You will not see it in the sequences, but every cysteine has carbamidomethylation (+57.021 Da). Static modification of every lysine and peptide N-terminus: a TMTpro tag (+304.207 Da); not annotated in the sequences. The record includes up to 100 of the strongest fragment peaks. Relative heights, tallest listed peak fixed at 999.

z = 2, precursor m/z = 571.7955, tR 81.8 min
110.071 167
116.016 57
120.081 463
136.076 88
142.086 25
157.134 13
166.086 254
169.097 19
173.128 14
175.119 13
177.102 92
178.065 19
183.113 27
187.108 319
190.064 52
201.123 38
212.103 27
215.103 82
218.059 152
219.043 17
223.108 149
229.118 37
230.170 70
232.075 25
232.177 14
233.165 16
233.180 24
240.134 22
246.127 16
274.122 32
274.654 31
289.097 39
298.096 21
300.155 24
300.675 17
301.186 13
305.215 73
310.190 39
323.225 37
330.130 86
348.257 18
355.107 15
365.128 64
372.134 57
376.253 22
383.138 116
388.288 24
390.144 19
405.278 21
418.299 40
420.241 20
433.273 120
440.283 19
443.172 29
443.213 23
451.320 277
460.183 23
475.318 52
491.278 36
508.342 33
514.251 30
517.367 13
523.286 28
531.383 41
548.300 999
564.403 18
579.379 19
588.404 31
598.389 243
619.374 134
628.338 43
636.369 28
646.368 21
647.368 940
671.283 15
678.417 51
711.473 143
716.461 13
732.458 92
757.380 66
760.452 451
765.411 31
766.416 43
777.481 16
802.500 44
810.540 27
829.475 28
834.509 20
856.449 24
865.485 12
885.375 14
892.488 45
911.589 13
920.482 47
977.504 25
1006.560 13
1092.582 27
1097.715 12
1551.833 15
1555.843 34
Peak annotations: 166.086: y1 +F; 223.108: y2 +G; 383.138: y3 +C; 433.273: b1 +Q; 548.300: b2 +D; 647.368: b3 +V; 760.452: b4 +L; 920.482: b5 +C; 977.504: b6 +G; 365.128: y3-H2O; 405.278: a1; 619.374: a3; 732.458: a4; 892.488: a5; 187.108: int. DV-CO; 190.064: int. CG-CO; 215.103: int. DV; 218.059: int. CG; 246.127: int. LC-CO; 274.122: int. LC; 120.081: imm(F); 305.215: cleaved tag
Assignment: QDVLCGF (confidence 0.98)
Modified residues: only the fixed ones | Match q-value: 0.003 | Source protein: ADAM metallopeptidase domain 11 (Adam11, D4A6U1) | Residues: 559-565 | Protein's organism: Rattus norvegicus | Termini: one end was not made by the enzyme

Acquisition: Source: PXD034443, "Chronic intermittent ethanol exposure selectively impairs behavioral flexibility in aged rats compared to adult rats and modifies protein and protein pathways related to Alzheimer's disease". organism=Rattus norvegicus. Proteins were digested with trypsin. The data come from Q Exactive HF.